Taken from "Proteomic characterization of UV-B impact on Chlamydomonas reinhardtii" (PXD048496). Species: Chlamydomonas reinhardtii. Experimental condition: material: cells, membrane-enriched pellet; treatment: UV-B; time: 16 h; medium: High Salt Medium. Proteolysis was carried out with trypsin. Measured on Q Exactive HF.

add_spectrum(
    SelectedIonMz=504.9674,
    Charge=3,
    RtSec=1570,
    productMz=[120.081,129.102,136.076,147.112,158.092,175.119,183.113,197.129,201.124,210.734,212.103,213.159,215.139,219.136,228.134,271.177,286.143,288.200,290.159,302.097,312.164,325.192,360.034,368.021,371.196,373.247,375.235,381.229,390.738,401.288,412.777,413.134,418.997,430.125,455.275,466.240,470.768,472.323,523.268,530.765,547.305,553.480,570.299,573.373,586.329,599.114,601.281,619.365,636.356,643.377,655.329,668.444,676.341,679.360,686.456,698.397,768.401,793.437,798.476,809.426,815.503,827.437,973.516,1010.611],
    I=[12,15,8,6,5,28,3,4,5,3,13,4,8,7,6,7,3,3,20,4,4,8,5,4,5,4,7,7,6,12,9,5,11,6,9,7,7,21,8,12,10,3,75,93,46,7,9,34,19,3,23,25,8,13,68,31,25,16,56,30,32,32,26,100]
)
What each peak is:
- b2-NH3²⁺, 120.08
- y1-NH3, 158.09
- y1, 175.12
- LT-H2O internal, 197.13
- LT internal, 215.14
- b4-H2O²⁺, 219.14
- VQ internal, 228.13
- y2-NH3, 271.18
- y2, 288.20
- y3, 401.29
- b4, 455.28
- b8²⁺, 470.77
- y4, 472.32
- b5, 570.30
- y5, 573.37
- y6-H2O, 668.44
- y6, 686.46
- b6, 698.40
- y7-NH3, 798.48
- b7-H2O, 809.43
- y7, 815.50
- b7, 827.44
Peptide candidates:
#1 RVQADKELTALIR - 0.99
Mass error: +1.3 ppm
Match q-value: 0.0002
Measured neutral mass: 1511.880 Da